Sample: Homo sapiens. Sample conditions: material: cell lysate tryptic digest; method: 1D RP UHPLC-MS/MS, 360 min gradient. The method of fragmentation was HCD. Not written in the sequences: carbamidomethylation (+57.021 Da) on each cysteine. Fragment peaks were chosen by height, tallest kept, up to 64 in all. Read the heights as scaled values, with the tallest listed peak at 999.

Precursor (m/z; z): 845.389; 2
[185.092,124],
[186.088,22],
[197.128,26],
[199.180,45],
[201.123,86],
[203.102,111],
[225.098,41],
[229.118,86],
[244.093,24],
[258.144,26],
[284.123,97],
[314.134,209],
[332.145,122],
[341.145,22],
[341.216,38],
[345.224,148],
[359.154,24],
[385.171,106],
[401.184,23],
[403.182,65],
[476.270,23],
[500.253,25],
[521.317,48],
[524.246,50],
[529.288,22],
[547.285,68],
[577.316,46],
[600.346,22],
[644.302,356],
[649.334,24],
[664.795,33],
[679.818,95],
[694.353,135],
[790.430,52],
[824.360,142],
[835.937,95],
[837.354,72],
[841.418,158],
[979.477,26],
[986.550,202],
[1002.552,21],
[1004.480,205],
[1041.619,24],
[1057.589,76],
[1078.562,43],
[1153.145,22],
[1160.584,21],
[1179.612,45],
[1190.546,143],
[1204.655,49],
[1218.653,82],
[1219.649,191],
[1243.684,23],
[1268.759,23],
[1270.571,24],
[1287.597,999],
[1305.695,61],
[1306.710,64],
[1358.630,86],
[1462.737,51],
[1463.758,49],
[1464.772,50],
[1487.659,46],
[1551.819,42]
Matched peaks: 345.22: y3 | 547.29: y5 | 694.35: y6 | 841.42: y7 | 1004.48: y8 | 1190.55: y10 | 1287.60: y11 | 644.30: y11++ | 1358.63: y12 | 679.82: y12++ | 203.10: b2 | 332.15: b3 | 403.18: b4 | 1270.57: y11-NH3 | 185.09: b2-H2O | 314.13: b3-H2O | 385.17: b4-H2O | 284.12: int(PGE)
Candidate: TTEAPGEYFFSDGIR
Reliability: 99%
Alternative assignments: none in contention
Modified residues: none; Monoisotopic mass: 1688.7682 Da; Cleavages seen: 9 of 14; Species: Homo sapiens; Measured neutral mass: 1688.763 Da; Order taken from the database: G6-E7, S11-D12, G13-R15